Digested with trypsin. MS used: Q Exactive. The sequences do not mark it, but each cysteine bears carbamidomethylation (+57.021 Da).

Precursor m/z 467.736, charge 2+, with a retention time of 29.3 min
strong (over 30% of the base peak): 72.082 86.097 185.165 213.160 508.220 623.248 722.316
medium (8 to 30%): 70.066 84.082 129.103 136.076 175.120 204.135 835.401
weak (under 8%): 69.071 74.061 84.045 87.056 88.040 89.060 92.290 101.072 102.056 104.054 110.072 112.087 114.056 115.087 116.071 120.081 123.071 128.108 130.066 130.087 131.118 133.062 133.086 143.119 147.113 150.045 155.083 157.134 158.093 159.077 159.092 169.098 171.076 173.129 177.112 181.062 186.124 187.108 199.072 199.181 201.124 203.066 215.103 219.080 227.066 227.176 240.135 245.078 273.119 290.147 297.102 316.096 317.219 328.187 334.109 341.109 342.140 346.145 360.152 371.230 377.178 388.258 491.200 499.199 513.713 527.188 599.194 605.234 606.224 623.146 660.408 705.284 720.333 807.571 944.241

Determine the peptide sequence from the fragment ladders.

Precursor m/z = 467.736, charge = 2+, neutral mass = 933.457 Da.

The y ladder begins at 19.018 (water plus a proton) and is read from the C-terminus:
y1 175.120: +156.102 = R
y2 290.147: +115.027 = D
y3 377.178: +87.031 = S
y4 508.220: +131.042 = M
y5 623.248: +115.028 = D
y6 722.316: +99.068 = V
y7 835.401: +113.085 = L/I
MH+ - last y ion: 99.06 = V

Match: VLVDMSDR, calculated mass 933.459 Da. The ladders do not distinguish L from I.

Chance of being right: 0.99
Peaks accounted for:
mz,ion
72.08,imm V
185.17,a2+
86.10,imm L/I
722.32,y6+
213.16,b2+
623.25,y5+
508.22,y4+
175.12,y1+
835.40,y7+
377.18,y3+
215.10,internal VD
360.15,y3-NH3+
104.05,imm M
187.11,internal VD-CO
158.09,y1-NH3+
112.09,imm R-NH3
219.08,internal MS
273.12,y2-NH3+
606.22,y5-NH3+
328.19,internal LVD
334.11,internal DMS
605.23,y5-H2O+
88.04,imm D
203.07,internal SD
290.15,y2+
705.28,y6-NH3+
346.15,internal VDM
316.10,internal DMS-H2O